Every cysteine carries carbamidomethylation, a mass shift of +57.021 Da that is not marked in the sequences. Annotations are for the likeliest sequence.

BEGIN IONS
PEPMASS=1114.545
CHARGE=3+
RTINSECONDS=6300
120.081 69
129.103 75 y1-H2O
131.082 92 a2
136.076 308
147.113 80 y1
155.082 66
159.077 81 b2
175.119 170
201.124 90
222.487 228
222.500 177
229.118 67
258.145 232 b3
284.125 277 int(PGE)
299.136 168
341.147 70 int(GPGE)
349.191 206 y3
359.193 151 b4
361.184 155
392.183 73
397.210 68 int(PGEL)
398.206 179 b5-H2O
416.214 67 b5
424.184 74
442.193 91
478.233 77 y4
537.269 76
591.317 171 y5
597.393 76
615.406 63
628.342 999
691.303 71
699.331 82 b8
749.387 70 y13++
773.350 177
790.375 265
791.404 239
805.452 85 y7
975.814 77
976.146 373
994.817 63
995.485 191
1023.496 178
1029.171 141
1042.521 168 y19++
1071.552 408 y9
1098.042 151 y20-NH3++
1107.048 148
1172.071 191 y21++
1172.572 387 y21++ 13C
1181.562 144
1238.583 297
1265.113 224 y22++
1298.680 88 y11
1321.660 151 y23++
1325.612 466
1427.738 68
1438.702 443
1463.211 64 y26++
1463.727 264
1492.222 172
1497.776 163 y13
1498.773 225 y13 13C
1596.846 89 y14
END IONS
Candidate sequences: {"SAVTGPGELWMQADDSVVAQNIHETILEAMK with an M+1 precursor": 0.90}
Formula: C144H230N38O49S2 | Calculated mass: 3339.6115 Da | Bonds covered: 17 of 30 | Source protein: Insulin receptor substrate 2 (IRS2, Q9Y4H2) | Protein positions: 262-292 | Measured neutral mass: 3340.613 Da (M+1 peak) | Stretches of unproven order: S1-A2, P6-E8, M11-Q12, A13-V17, A19-Q20, N21-I22, H23-E24, T25-I26, A29-M30

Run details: organism=Homo sapiens. The sample: material: kidney tissue; method: LC-MS/MS, Q Exactive HF. Digested with trypsin. Precursors were fragmented using HCD.